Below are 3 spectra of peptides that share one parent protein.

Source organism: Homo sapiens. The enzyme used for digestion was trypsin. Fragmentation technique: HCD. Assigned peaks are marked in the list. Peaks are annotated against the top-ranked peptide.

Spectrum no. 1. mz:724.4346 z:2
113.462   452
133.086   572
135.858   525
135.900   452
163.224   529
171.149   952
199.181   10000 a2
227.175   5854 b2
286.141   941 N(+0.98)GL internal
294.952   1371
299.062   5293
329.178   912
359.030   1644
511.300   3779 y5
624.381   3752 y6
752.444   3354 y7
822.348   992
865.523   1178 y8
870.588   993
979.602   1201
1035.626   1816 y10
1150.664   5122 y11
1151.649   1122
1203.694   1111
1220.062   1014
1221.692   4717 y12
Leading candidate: ILAN(+0.98)GLLQLGHGLK
Posterior probability: 0.99

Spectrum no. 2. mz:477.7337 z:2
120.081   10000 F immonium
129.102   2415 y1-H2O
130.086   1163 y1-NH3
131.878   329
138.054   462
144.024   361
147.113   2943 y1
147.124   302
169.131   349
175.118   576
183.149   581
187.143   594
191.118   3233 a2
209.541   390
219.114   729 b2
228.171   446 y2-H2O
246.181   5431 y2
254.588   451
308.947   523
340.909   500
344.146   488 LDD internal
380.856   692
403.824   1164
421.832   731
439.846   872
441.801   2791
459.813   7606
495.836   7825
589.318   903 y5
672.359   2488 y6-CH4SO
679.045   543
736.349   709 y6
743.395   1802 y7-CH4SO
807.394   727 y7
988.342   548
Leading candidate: FAM(+15.99)LDDVK
Posterior probability: 0.99

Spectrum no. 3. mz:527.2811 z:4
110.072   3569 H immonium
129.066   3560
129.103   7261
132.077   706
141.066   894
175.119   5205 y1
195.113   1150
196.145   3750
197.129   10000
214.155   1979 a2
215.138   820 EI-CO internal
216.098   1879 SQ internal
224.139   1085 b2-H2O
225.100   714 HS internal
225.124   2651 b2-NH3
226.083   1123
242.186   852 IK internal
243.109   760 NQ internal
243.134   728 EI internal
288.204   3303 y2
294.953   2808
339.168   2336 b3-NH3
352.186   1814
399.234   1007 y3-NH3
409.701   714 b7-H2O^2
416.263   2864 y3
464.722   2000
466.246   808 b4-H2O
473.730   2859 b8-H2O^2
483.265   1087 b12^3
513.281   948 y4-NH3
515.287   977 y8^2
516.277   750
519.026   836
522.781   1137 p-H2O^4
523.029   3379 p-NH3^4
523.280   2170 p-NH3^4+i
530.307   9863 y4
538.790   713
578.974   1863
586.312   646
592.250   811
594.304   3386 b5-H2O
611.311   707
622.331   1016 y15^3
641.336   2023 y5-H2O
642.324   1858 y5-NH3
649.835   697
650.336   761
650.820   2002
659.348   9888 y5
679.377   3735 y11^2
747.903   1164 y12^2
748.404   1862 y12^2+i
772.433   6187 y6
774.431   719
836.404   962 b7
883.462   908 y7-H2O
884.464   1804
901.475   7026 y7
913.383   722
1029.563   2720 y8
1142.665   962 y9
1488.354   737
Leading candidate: QLNQQHSQIKEIENQLR
Posterior probability: 0.99

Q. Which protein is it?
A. Angiopoietin-related protein 3 (ANGPTL3, Q9Y5C1).

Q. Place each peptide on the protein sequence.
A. FAMLDDVK (37-44), ILANGLLQLGHGLK (45-58), QLNQQHSQIKEIENQLR (188-204).

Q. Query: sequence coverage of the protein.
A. The peptides cover 39 of the 460 residues, i.e. 8%.